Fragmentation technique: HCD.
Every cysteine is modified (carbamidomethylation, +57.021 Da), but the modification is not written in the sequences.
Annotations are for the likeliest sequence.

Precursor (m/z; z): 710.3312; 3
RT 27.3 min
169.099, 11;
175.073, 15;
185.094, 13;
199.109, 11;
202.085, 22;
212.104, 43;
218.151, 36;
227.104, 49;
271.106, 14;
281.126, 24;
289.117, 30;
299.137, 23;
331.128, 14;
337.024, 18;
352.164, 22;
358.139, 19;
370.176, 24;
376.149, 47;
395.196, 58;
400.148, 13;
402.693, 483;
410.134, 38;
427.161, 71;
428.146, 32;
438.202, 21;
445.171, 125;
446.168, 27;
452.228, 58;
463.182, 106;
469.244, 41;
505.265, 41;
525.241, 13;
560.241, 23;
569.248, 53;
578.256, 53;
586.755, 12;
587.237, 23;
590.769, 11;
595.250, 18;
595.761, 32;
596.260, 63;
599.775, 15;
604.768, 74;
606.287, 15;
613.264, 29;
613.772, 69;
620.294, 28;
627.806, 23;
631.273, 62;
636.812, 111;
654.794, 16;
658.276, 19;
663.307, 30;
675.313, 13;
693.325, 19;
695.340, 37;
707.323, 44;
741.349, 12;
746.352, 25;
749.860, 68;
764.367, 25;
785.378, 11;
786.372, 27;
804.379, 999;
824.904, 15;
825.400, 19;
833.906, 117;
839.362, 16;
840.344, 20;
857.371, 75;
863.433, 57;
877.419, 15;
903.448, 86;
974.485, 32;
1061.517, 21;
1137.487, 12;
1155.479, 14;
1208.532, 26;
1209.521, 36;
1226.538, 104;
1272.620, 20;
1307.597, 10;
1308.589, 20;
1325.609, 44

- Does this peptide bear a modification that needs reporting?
  No, nothing to report.

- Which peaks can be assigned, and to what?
  804.379,y8
402.693,y8(2+)
445.171,b5-H2O
833.906,y17(2+)
636.812,y13(2+)
463.182,b5
1226.538,b13
903.448,y9
857.371,b9
749.860,y15(2+)
631.273,b7
452.228,y9(2+)
395.196,internal PAPE
227.104,internal PE
376.149,b4
707.323,y7
1325.609,b14
212.104,internal PN
469.244,internal PNSAV
505.265,y5
218.151,y2
1209.521,b13-NH3
974.485,y10
289.117,b3
613.264,b7-H2O
620.294,y6
786.372,y8-H2O
1208.532,b13-H2O
370.176,internal PNSA
281.126,internal PNS-H2O
587.237,internal PSDGTE
299.137,internal PNS
627.806,y13-H2O(2+)
202.085,internal SN
438.202,internal PEPN
1061.517,y11
1308.589,b14-NH3
840.344,b9-NH3
1272.620,y13
358.139,b4-H2O
825.400,y17-NH3(2+)
839.362,b9-H2O
877.419,y18(2+)
175.073,b2
824.904,y17-H2O(2+)
271.106,b3-H2O
185.094,internal SP
1137.487,b12-H2O
741.349,y15-NH3(2+)
785.378,y16(2+)
199.109,internal PE-CO
169.099,internal PA
1307.597,b14-H2O

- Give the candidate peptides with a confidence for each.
  SSNSSPAPEPNSAVPSDGTEAK [confident, 99%]